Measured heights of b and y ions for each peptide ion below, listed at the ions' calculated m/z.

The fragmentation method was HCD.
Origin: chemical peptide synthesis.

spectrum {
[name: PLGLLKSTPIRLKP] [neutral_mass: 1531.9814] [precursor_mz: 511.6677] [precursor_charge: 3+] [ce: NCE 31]
Mass	relative abundance	Annotation
116.071	94	y(1)+
211.144	33	b(2)+
244.166	6	y(2)+
268.166	32	b(3)+
355.234	5	b(7)++
362.247	20	y(6)++
381.250	35	b(4)+
405.758	7	b(8)++
456.287	5	y(8)++
494.334	17	b(5)+
513.351	5	y(4)+
520.335	17	y(9)++
576.877	22	y(10)++
622.429	13	b(6)+
626.435	11	y(5)+
661.930	100	y(12)++
709.461	85	b(7)+
718.472	87	y(13)++
723.488	83	y(6)+
824.535	21	y(7)+
911.567	52	y(8)+
1039.662	7	y(9)+
}

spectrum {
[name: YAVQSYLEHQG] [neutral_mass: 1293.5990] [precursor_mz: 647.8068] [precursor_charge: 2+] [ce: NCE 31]
Mass	relative abundance	Annotation
204.098	5	y(2)+
235.108	100	b(2)+
334.176	11	b(3)+
341.157	32	y(3)+
470.199	9	y(4)+
481.222	6	y(8)++
583.283	15	y(5)+
746.347	14	y(6)+
833.379	51	y(7)+
961.437	21	y(8)+
1060.506	16	y(9)+
1131.543	8	y(10)+
}

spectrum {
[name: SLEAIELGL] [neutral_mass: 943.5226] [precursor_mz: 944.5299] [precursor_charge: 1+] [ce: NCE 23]
Mass	relative abundance	Annotation
201.123	2	b(2)+
302.207	4	y(3)+
330.166	5	b(3)+
401.203	38	b(4)+
431.250	7	y(4)+
514.287	42	b(5)+
544.334	6	y(5)+
643.330	100	b(6)+
744.414	3	y(7)+
756.414	71	b(7)+
813.435	40	b(8)+
}

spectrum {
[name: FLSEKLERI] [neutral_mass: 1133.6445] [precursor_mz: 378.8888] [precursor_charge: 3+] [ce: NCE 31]
Mass	relative abundance	Annotation
132.102	2	y(1)+
261.160	5	b(2)+
288.203	15	y(2)+
329.716	25	y(5)++
394.237	4	y(6)++
417.246	70	y(3)+
437.753	66	y(7)++
494.295	17	y(8)++
530.330	100	y(4)+
658.425	69	y(5)+
787.467	18	y(6)+
874.499	21	y(7)+
}

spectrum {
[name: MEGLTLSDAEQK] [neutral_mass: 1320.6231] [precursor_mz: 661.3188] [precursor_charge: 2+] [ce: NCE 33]
Mass	relative abundance	Annotation
147.113	7	y(1)+
261.090	74	b(2)+
275.171	19	y(2)+
318.112	100	b(3)+
404.214	14	y(3)+
431.196	7	b(4)+
475.251	26	y(4)+
532.244	4	b(5)+
590.278	16	y(5)+
677.310	61	y(6)+
790.394	51	y(7)+
891.442	90	y(8)+
1004.526	10	y(9)+
1061.547	65	y(10)+
1190.590	14	y(11)+
}

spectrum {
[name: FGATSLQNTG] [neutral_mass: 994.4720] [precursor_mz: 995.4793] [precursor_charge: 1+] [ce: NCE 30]
Mass	relative abundance	Annotation
177.087	35	y(2)+
205.097	54	b(2)+
276.134	91	b(3)+
377.182	63	b(4)+
419.188	100	y(4)+
464.214	59	b(5)+
532.273	65	y(5)+
577.298	83	b(6)+
705.357	91	b(7)+
}

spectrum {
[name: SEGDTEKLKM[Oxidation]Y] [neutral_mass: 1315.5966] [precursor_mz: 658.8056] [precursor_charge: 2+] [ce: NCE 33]
Mass	relative abundance	Annotation
182.081	8	y(1)+
217.082	100	b(2)+
274.103	27	b(3)+
329.117	49	y(2)+
389.130	16	b(4)+
457.212	30	y(3)+
464.744	9	y(7)++
490.178	7	b(5)+
494.751	3	b(9)++
522.258	8	y(8)++
550.768	38	y(9)++
568.269	22	b(10)++
570.296	14	y(4)+
615.290	11	y(10)++
619.221	10	b(6)+
698.391	25	y(5)+
827.433	15	y(6)+
860.400	42	b(8)+
928.481	23	y(7)+
988.495	38	b(9)+
1043.508	7	y(8)+
1100.529	41	y(9)+
}

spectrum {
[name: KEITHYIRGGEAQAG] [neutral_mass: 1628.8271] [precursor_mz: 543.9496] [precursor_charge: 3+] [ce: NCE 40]
Mass	relative abundance	Annotation
147.076	69	y(2)+
258.145	12	b(2)+
305.171	5	b(5)++
371.229	21	b(3)+
386.703	1	b(6)++
472.277	13	b(4)+
521.296	4	b(8)++
578.317	8	b(10)++
609.336	21	b(5)+
642.838	100	b(11)++
678.357	83	b(12)++
742.386	27	b(13)++
772.399	6	b(6)+
858.443	5	y(9)+
1021.506	2	y(10)+
1041.584	1	b(8)+
1284.670	3	b(11)+
1355.707	4	b(12)+
}

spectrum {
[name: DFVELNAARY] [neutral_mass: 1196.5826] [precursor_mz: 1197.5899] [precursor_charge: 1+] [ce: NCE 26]
Mass	relative abundance	Annotation
338.182	2	y(2)+
362.171	2	b(3)+
409.219	3	y(3)+
480.257	2	y(4)+
491.214	7	b(4)+
594.299	1	y(5)+
604.298	5	b(5)+
707.383	36	y(6)+
718.341	2	b(6)+
789.378	8	b(7)+
860.415	4	b(8)+
935.495	2	y(8)+
1016.516	21	b(9)+
1082.563	100	y(9)+
}

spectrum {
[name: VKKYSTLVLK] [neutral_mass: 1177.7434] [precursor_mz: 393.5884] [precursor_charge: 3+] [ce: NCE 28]
Mass	relative abundance	Annotation
147.113	93	y(1)+
180.136	2	y(3)++
228.171	12	b(2)+
236.678	8	y(4)++
260.168	5	b(4)++
260.197	93	y(2)+
303.684	3	b(5)++
354.208	5	b(6)++
356.266	6	b(3)+
359.265	68	y(3)+
410.750	16	b(7)++
460.284	9	b(8)++
472.349	48	y(4)+
476.297	35	y(8)++
519.329	5	b(4)+
540.345	100	y(9)++
573.397	23	y(5)+
606.361	5	b(5)+
660.429	30	y(6)+
707.409	13	b(6)+
820.493	54	b(7)+
823.492	55	y(7)+
919.561	19	b(8)+
951.587	25	y(8)+
}

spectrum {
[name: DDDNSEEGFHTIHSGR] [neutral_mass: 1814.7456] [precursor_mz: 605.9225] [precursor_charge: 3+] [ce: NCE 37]
Mass	relative abundance	Annotation
175.119	11	y(1)+
228.619	7	y(4)++
231.061	67	b(2)+
232.140	13	y(2)+
319.172	44	y(3)+
335.685	3	y(6)++
346.088	19	b(3)+
404.215	37	y(7)++
456.231	91	y(4)+
460.131	2	b(4)+
477.749	8	y(8)++
506.260	36	y(9)++
547.163	3	b(5)+
569.315	56	y(5)+
570.781	26	y(10)++
635.302	11	y(11)++
670.363	100	y(6)+
678.818	26	y(12)++
735.840	8	y(13)++
793.353	4	y(14)++
807.422	56	y(7)+
954.490	10	y(8)+
1011.512	26	y(9)+
1140.554	12	y(10)+
1269.597	3	y(11)+
1356.629	2	y(12)+
}

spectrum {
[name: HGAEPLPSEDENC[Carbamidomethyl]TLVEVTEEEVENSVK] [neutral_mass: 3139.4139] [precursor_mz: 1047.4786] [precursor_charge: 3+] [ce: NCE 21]
Mass	relative abundance	Annotation
147.113	23	y(1)+
246.181	11	y(2)+
333.213	20	y(3)+
395.167	20	b(4)+
447.256	49	y(4)+
576.299	39	y(5)+
605.304	75	b(6)+
675.367	25	y(6)+
718.791	16	b(13)++
745.865	16	y(13)++
769.315	28	b(14)++
804.410	30	y(7)+
825.857	56	b(15)++
875.391	73	b(16)++
918.432	15	b(9)+
933.452	61	y(8)+
939.912	84	b(17)++
989.447	44	b(18)++
989.967	78	y(17)++
1033.458	11	b(10)+
1039.970	27	b(19)++
1062.495	51	y(9)+
1104.492	6	b(20)++
1163.543	100	y(10)+
1169.013	10	b(21)++
1233.534	11	b(22)++
1262.611	49	y(11)+
1373.634	6	y(24)++
1391.654	54	y(12)+
1490.722	29	y(13)+
1537.622	10	b(14)+
1749.775	10	b(16)+
}

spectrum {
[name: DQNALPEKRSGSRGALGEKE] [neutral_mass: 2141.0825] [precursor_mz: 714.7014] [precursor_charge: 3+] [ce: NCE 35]
Mass	relative abundance	Annotation
148.060	15	y(1)+
244.093	100	b(2)+
276.155	25	y(2)+
358.136	41	b(3)+
405.198	1	y(3)+
429.173	39	b(4)+
462.219	4	y(4)+
542.257	3	b(5)+
575.304	2	y(5)+
623.829	3	y(12)++
646.341	2	y(6)+
687.876	30	y(13)++
703.362	9	y(7)+
752.397	3	y(14)++
800.924	88	y(15)++
840.942	1	b(16)++
857.466	32	y(16)++
859.463	3	y(8)+
869.453	2	b(17)++
892.984	30	y(17)++
933.974	9	b(18)++
946.495	2	y(9)+
950.006	57	y(18)++
998.022	3	b(19)++
1090.549	2	y(11)+
}

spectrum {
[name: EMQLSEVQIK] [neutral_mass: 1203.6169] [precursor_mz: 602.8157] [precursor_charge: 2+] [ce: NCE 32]
Mass	relative abundance	Annotation
147.113	14	y(1)+
260.197	15	y(2)+
261.090	8	b(2)+
352.203	3	y(6)++
388.255	18	y(3)+
389.149	18	b(3)+
472.774	2	y(8)++
487.324	27	y(4)+
502.233	2	b(4)+
538.294	1	y(9)++
616.366	23	y(5)+
703.398	100	y(6)+
816.483	54	y(7)+
944.541	18	y(8)+
}